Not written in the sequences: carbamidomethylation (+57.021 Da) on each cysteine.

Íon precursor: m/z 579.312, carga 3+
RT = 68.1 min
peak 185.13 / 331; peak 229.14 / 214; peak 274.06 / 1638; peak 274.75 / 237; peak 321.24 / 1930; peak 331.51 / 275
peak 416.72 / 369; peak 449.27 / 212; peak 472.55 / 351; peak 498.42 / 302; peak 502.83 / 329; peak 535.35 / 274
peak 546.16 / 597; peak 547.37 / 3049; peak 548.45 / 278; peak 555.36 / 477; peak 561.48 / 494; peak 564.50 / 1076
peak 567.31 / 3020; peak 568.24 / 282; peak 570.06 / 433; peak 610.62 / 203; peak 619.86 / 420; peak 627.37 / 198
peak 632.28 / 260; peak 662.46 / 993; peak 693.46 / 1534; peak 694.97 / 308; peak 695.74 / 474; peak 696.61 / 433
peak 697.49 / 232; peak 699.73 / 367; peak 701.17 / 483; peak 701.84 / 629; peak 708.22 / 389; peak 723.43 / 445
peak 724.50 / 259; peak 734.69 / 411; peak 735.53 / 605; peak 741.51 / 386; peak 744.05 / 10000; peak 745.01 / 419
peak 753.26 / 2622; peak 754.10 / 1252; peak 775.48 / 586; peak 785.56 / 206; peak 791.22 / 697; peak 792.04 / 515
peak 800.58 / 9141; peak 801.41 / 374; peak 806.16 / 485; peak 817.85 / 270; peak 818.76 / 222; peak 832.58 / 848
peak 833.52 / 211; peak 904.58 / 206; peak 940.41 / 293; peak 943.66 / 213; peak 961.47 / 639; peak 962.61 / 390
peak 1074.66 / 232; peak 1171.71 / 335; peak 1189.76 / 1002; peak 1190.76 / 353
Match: K(+8)LTFENYGLDPEK(+8)R(+10) 99%
Modifications: a heavy SILAC label on K1, a heavy SILAC label on K13 and a heavy SILAC label on R14 | Matched intensity: 62% | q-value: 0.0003 | Neutral mass: 1734.914 Da | Order not shown by the fragments: P11-E12
Labelled peaks: y1 +R(+10) (185.13), y2 +K(+8) (321.24), y4 +PE (547.37), y4++ (274.06), y5 +D (662.46), y6 +L (775.48), y7 +G (832.58), y9++ +NY (555.36), y10++ +E (619.86), y11++ +F (693.46), y12++ +T (744.05), y13++ +L (800.58), b5 (627.37), b6 +N (741.51), b7 +Y (904.58), b8 +G (961.47), b9 +L (1074.66), b10 +D (1189.76), b6-H2O (723.43), y4 M+1 (548.45), y7 M+1 (833.52), b8 M+1 (962.61), b10 M+1 (1190.76)

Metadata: The sample was obtained from Staphylococcus aureus subsp. aureus str. Newman. Cleaved with trypsin. Peptides were fragmented with CID. Fragment tolerance: 0.5 m/z.